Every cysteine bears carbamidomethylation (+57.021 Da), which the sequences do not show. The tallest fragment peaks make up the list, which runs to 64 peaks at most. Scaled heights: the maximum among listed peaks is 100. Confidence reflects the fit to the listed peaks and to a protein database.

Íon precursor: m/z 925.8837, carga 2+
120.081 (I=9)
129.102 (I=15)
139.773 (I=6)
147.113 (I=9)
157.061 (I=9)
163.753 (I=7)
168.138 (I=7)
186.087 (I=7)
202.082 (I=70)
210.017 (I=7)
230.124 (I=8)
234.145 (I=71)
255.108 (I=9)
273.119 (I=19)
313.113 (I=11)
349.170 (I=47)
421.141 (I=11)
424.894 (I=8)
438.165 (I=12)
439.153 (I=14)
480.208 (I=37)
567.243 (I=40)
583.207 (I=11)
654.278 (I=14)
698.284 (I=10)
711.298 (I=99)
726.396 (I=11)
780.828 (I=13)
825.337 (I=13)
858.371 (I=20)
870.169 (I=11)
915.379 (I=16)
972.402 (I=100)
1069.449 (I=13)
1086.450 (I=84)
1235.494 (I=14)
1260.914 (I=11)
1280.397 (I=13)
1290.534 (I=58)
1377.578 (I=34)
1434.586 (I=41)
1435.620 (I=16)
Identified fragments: y1 at 147.113 | y2 at 234.145 | y3 at 349.170 | y4 at 480.208 | y5 at 567.243 | y6 at 654.278 | y7 at 711.298 | y8 at 858.371 | y9 at 915.379 | y10 at 972.402 | y11 at 1086.450 | y13 at 1290.534 | y14 at 1377.578 | y15 at 1434.586 | y18(2+) at 825.337 | b2 at 202.082 | b3 at 273.119 | y1-H2O at 129.102 | y17-H2O(2+) at 780.828 | b3-H2O at 255.108 | b4-NH3 at 313.113 | int(NA) at 186.087 | int(SSMD) at 421.141 | imm(F) at 120.081
Proposed peptide: SNAGSGSGFNGGFGSSMDSK [0.99]
Modifications: none
Elemental formula: C74H111N23O31S
Theoretical neutral mass: 1849.7537 Da
Precursor error: -0.5 ppm
Taxon: Homo sapiens
Precursor neutral mass: 1849.753 Da
Order not fixed by the main ion series: S1-N2, G4-S5, G8-F9

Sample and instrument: The sample originates from Homo sapiens. Fragment ions were generated by HCD.